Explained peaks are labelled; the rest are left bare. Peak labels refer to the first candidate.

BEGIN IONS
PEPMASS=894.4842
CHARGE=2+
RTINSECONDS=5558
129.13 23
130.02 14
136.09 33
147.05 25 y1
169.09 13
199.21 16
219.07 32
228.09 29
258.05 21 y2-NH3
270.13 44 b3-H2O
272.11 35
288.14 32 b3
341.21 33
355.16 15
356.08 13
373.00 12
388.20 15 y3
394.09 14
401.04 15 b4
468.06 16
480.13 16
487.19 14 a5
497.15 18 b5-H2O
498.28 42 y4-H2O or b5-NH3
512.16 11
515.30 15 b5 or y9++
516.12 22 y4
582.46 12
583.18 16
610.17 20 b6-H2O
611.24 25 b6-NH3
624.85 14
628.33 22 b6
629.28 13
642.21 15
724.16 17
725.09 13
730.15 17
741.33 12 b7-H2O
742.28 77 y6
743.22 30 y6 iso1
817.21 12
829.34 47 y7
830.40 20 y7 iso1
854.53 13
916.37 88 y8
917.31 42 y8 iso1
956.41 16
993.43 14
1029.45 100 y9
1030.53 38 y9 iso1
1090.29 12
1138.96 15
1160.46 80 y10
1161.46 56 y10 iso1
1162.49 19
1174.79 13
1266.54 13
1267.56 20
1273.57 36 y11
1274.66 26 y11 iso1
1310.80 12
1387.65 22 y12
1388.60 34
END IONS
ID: SSIINLMLSSPEQIQK (prob. 99%)
Formula: C77H134N20O26S
Calculated monoisotopic mass: 1786.9499 Da
Error: +2.2 ppm
Explained intensity: 61%
Backbone bonds with an ion: 11 of 15
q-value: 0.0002
Species: Xenopus laevis

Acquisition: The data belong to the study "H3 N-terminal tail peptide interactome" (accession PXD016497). The biological material was derived from Xenopus laevis. The sample: material: egg extract; extract: biotinylated H3.3 N-terminal tail peptide pull-down, streptavidin beads. The digesting enzyme was trypsin. MS instrument: Orbitrap Fusion | fragmentation: HCD. Expect fragment mass errors of up to 0.5 m/z.